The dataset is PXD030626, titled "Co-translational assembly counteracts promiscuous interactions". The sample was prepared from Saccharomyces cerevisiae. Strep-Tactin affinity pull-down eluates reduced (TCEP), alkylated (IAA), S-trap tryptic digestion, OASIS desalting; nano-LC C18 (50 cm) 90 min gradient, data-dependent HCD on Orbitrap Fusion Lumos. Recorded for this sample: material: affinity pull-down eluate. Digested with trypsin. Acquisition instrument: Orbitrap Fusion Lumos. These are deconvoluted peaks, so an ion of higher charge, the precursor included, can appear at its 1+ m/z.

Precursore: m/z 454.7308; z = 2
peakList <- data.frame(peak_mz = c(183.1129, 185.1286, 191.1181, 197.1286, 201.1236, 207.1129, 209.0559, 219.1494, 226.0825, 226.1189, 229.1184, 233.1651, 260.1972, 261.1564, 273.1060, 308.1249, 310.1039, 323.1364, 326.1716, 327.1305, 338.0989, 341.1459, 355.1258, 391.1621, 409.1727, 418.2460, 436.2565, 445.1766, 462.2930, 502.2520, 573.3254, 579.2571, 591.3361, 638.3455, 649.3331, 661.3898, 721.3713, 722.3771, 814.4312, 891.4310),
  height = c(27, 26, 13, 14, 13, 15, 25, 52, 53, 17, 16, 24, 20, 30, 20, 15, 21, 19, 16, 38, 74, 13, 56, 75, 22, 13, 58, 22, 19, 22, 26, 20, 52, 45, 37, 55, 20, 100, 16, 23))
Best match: WMETTIK
Confidence: confident
Could also be: n/a
Mods: none
Chemical formula: C41H65N9O12S
Monoisotopic mass: 907.4473 Da
Cleavages seen: 4 of 6
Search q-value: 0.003
Species: Saccharomyces cerevisiae
Assigned peaks:
* 260.20 = y2
* 462.29 = y4
* 573.33 = y5-H2O
* 591.34 = y5
* 722.38 = y6